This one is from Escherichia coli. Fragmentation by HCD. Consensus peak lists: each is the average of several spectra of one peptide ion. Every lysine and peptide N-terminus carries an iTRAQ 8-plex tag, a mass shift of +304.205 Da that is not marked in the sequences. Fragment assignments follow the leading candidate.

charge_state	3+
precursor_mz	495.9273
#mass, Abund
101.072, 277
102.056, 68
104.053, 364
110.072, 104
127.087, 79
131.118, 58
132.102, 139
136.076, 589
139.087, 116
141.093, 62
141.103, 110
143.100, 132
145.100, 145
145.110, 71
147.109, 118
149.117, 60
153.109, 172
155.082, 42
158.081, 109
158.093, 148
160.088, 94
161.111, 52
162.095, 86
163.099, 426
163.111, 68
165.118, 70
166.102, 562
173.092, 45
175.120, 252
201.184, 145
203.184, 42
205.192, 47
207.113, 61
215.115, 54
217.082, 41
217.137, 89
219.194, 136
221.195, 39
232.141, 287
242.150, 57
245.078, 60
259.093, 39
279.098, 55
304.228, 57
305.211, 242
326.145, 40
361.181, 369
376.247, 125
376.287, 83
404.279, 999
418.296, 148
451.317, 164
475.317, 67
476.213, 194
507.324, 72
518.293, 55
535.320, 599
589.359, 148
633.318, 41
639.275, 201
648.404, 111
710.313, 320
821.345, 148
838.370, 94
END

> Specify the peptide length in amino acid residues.
Residue count: 10.

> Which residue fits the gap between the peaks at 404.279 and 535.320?
The spacing comes out at 131.041. That corresponds to methionine (M), residue mass 131.040.

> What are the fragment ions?
175.120 (y1), 232.141 (y2), 361.181 (y3), 476.213 (y4), 639.275 (y5), 710.313 (y6), 838.370 (y7), 404.279 (b1), 535.320 (b2), 648.404 (b3), 158.093 (y1-NH3), 215.115 (y2-NH3), 821.345 (y7-NH3), 376.287 (a1), 507.324 (a2), 217.082 (int(DE-CO)), 242.150 (int(LQ)), 245.078 (int(DE)), 279.098 (int(YD)), 101.072 (imm Q), 102.056 (imm E), 104.053 (imm M), 136.076 (imm Y), 305.211 (tag ion)

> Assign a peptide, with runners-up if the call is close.
- VMLQAYDEGR, probability 99%